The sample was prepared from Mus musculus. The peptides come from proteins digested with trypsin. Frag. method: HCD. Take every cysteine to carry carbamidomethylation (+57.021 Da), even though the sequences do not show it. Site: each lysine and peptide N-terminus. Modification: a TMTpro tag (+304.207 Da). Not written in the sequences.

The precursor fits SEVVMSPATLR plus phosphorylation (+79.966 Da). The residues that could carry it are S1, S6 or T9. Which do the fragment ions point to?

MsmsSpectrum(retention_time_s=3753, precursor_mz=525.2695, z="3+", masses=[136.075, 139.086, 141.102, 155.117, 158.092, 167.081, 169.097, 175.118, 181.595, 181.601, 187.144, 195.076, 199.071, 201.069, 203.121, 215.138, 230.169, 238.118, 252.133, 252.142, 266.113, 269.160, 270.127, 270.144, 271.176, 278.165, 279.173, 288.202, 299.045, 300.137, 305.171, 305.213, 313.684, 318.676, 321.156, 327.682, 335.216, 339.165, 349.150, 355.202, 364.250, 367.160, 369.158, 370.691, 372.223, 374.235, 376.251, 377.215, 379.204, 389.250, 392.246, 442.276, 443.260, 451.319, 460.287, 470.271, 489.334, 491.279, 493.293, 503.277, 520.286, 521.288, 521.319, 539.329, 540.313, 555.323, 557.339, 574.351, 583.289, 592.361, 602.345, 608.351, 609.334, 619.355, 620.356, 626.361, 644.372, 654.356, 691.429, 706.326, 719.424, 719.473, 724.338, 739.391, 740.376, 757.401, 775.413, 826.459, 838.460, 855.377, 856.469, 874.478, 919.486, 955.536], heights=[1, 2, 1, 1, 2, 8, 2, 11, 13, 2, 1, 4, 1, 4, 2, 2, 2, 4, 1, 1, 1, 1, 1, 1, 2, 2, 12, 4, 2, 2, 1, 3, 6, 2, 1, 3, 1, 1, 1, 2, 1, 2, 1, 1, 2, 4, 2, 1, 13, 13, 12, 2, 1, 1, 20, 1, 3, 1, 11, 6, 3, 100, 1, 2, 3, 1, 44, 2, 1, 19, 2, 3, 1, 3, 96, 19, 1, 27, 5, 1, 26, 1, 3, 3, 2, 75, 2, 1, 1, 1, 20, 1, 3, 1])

The modified residue is S6: SEVVMS[Phospho]PATLR. y_3 at 389.250, y_4 at 460.287 and y_5 at 557.339: consistent with S6, not with T9. Putting the modification on S6 matches b_2 at 521.288, b_3 at 620.356 and b_4 at 719.424; putting it on S1 does not.

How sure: 99%
Assigned peaks: 141.10 int PA-CO | 158.09 y_1-NH3 | 169.10 int PA | 175.12 y_1 | 187.14 int TL-CO | 215.14 int TL | 252.13 int PAT-H2O | 270.14 int PAT | 271.18 y_2-NH3 | 279.17 y_5++ | 288.20 y_2 | 299.05 int MS[Phospho] | 305.21 whole tag | 313.68 y_6-H3PO4++ | 364.25 a_1 | 372.22 y_3-NH3 | 379.20 y_7-H3PO4++ | 389.25 y_3 | 392.25 b_1 | 442.28 y_4-H2O | 443.26 y_4-NH3 | 460.29 y_4 | 493.29 a_2 | 503.28 b_2-H2O | 521.29 b_2 | 539.33 y_5-H2O | 540.31 y_5-NH3 | 557.34 y_5 | 592.36 a_3 | 602.35 b_3-H2O | 620.36 b_3 | 626.36 y_6-H3PO4 | 691.43 a_4 | 706.33 y_6-H2O | 719.42 b_4 | 724.34 y_6 | 757.40 y_7-H3PO4 | 855.38 y_7 | 856.47 y_8-H3PO4 | 919.49 b_6-H3PO4 | 955.54 y_9-H3PO4